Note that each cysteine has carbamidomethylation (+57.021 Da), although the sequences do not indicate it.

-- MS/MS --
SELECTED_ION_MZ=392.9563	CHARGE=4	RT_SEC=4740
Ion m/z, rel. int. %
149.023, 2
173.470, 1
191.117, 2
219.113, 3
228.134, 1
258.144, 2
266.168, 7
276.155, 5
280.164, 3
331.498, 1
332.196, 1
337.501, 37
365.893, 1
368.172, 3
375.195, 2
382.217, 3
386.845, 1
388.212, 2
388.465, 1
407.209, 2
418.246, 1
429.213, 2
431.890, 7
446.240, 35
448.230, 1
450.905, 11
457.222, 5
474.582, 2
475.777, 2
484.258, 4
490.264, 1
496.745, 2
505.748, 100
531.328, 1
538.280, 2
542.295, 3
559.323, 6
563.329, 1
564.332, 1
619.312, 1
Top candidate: FAINIPEAHKGDEK
Certainty: secure, 99%
Error: -2.1 ppm | Bond coverage: 7 of 13 | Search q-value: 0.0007 | Protein: E3 ubiquitin-protein ligase listerin (Ltn1, Q6A009) | Species: Mus musculus | Observed mass: 1567.796 Da
Identified fragments: a2 191.117; b2 219.113; internal IN 228.134; y2-18 258.144; y2 276.155; b3 332.196; y9(3+) 337.501; y10(3+) 375.195; a4 418.246; b4-17 429.213; b12(3+) 431.890; b4 446.240; y12(3+) 450.905; y8(2+) 457.222; y13(3+) 474.582; y9-18(2+) 496.745; y9(2+) 505.748; a5 531.328; b5-17 542.295; b5 559.323; y11(2+) 619.312

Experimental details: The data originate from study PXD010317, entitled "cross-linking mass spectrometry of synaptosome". Sample source (organism): Mus musculus. Recorded for this sample: run type: fraction series; strain: C57BL/6; material: hippocampus; extract: synaptosome fraction; treatment: DSSO cross-linking; fraction: SCX fraction 18. Proteins were proteolysed with trypsin. Fragmentation: CID; instrument: LTQ Orbitrap Elite.